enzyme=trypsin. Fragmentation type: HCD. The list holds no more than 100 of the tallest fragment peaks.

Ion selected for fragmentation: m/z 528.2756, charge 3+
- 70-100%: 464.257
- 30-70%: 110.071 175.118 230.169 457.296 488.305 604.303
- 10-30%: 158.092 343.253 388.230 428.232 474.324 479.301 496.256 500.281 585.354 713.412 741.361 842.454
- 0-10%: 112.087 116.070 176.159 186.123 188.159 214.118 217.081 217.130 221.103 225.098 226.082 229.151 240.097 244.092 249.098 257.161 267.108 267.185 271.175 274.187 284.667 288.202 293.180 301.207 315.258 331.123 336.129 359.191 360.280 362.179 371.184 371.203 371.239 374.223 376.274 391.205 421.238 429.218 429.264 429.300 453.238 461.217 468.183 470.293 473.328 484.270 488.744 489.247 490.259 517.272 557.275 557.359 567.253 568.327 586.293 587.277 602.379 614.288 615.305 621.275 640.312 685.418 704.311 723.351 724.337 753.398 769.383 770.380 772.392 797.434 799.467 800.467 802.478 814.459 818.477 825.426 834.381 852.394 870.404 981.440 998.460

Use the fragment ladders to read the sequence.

The precursor is at m/z 528.2756, its charge is 3+, and its neutral mass is 1581.805 Da.

y ladder as read from the C-terminus, with water plus a proton (19.018) as the base:
y1 175.118: +156.100 = R
y2 274.187: +99.069 = V
y3 388.230: +114.043 = N
y4 517.272: +129.042 = E
y5 604.303: +87.031 = S
y6 741.361: +137.058 = H
y7 870.404: +129.043 = E
y8 998.460: +128.056 = Q
Subtract the last y ion from the whole peptide (MH+): 584.35 = unidentified residues

The b series goes from the N-terminus, and its starting value is a proton (1.007):
b1 343.253: +342.246 = L/I with the terminal +229.16
b2 457.296: +114.043 = N
b3 585.354: +128.058 = Q
b4 713.412: +128.058 = Q
b5 842.454: +129.042 = E

The sequence assigned to this spectrum is [TMT6plex]-LNQQEHSENVR, and its computed mass is 1581.806 Da. The mass differences alone cannot distinguish L from I.

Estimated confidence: very high
Peak annotations:
110.071,H immonium
112.087,R-NH3 immonium
158.092,y1-NH3
175.118,y1
186.123,internal-NV-CO
214.118,internal-NV
217.081,internal-SE
225.098,internal-HS
226.082,internal-EN-H2O
230.169,cleaved tag
244.092,internal-EN
249.098,internal-EH-H2O
257.161,y2-NH3
267.108,internal-EH
274.187,y2
315.258,a1
331.123,internal-SEN
343.253,b1
362.179,y6-H2O²⁺
371.184,y6²⁺
371.203,y3-NH3
388.230,y3
429.300,a2
457.296,b2
468.183,internal-HSEN
490.259,b6²⁺
517.272,y4
557.359,a3
568.327,b3-NH3
585.354,b3
586.293,y5-H2O
587.277,y5-NH3
604.303,y5
685.418,a4
713.412,b4
723.351,y6-H2O
724.337,y6-NH3
741.361,y6
814.459,a5
825.426,b5-NH3
842.454,b5
852.394,y7-H2O
870.404,y7
981.440,y8-NH3
998.460,y8